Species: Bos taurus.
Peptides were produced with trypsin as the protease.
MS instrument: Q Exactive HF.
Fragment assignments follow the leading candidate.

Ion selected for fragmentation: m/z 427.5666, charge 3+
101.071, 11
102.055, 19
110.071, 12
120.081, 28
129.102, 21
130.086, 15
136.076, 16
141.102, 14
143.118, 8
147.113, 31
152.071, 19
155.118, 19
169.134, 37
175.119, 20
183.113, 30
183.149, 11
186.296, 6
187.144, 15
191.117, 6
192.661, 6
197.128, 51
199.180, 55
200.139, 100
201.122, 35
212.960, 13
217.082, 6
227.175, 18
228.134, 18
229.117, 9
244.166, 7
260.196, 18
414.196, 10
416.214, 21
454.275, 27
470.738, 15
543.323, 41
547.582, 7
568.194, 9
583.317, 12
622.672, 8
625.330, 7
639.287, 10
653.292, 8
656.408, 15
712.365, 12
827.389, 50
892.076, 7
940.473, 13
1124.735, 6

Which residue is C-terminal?
Residue: lysine (K).

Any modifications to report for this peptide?
No reportable modification.

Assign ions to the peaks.
imm E: 102.055
imm H: 110.071
y1-H2O: 129.102
y1-NH3: 130.086
y1: 147.113
a2: 200.139
b2: 228.134
y2: 260.196
y7^2+: 414.196
y4: 454.275
y8^2+: 470.738
y5: 583.317
y6: 712.365
y7: 827.389
y8: 940.473

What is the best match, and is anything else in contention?
NILLDEEGHIK, confident

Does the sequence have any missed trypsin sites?
Count: 0.